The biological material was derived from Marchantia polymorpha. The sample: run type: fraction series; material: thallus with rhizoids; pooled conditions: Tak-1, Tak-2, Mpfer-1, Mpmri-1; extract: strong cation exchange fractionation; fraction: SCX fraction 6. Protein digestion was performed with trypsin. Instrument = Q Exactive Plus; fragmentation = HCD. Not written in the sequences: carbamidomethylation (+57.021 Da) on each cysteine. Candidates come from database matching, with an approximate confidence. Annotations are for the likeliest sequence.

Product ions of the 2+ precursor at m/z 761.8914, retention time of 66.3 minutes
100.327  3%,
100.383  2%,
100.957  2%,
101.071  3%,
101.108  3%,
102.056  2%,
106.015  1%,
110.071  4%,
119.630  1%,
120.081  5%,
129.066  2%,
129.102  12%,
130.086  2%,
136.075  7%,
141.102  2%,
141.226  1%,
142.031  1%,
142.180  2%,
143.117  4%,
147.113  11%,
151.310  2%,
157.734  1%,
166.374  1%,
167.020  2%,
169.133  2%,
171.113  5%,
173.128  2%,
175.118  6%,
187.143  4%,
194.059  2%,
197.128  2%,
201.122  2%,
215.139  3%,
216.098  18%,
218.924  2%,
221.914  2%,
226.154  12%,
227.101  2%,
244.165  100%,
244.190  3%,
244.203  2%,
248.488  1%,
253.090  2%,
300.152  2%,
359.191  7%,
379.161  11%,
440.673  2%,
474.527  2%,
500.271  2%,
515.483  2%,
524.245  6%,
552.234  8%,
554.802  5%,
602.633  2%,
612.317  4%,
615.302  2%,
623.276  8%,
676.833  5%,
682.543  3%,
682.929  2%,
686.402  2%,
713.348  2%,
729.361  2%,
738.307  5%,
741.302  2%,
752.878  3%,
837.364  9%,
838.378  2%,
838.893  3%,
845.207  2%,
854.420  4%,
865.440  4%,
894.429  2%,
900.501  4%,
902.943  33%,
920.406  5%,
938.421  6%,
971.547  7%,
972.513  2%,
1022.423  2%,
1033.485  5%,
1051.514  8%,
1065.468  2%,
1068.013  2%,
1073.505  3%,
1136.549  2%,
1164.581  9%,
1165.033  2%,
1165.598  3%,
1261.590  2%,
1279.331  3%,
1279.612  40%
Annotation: immonium K (101.108), immonium E (102.056), immonium H (110.071), y1-H2O+ (129.102), y1-NH3+ (130.086), a2+ (143.117), y1+ (147.113), b2+ (171.113), int. VT-CO (173.128), int. TL-CO (187.143), int. TL-H2O (197.128), int. VT (201.122), int. TL (215.139), y2-H2O+ (226.154), y2+ (244.165), int. DH (253.090), b3+ (300.152), y3+ (359.191), a5+ (524.245), b5+ (552.234), y10++ (554.802), y11++ (612.317), b6+ (623.276), y12++ (676.833), y6+ (686.402), b7+ (738.307), p-H2O++ (752.878), b8+ (837.364), y8+ (900.501), b9-H2O+ (920.406), b9+ (938.421), y9+ (971.547), b10-H2O+ (1033.485), b10+ (1051.514), b11+ (1164.581), b12-H2O+ (1261.590), b12+ (1279.612)
Call: GLEDHADVTLIDPK (confident, 99%)
Mods: none
Matched intensity: 64%
Bond coverage: 12 of 13
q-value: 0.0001
Precursor neutral mass: 1521.768 Da